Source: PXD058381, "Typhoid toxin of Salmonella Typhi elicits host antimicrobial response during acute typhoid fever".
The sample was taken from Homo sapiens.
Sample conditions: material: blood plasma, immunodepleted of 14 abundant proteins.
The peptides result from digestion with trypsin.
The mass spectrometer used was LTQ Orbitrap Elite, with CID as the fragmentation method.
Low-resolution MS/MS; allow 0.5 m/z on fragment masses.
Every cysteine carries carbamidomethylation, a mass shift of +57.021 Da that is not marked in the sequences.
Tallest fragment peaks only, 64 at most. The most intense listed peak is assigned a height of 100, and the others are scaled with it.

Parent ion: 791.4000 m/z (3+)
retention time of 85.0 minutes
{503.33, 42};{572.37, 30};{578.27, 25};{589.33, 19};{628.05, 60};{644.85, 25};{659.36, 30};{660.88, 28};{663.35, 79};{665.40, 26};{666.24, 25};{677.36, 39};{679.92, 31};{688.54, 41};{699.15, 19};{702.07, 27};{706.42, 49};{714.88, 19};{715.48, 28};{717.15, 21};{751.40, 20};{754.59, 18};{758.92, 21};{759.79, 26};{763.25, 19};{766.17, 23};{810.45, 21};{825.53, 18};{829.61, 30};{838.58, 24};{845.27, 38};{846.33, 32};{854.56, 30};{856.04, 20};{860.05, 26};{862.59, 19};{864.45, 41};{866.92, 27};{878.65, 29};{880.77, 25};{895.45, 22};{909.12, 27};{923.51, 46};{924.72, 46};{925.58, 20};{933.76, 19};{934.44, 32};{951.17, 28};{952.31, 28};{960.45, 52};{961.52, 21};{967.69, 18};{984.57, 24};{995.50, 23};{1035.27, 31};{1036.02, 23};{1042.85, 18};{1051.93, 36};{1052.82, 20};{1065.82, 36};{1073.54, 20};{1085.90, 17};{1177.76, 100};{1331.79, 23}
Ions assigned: y5 572.37; y6 +S 659.36; y8 +DA 845.27; y9 +D 960.45; y10 +L 1073.54; y15^2 838.58; b7 810.45; b8 +L 923.51; b19^2 1035.27; y9 iso1 961.52
Call: D(-h2o)KDQEVLLQTFLDDASPGDKR (prob. 40%); or DKD(-h2o)QEVLLQTFLDDASPGDKR (prob. 40%); or another sequence or form (prob. 20%)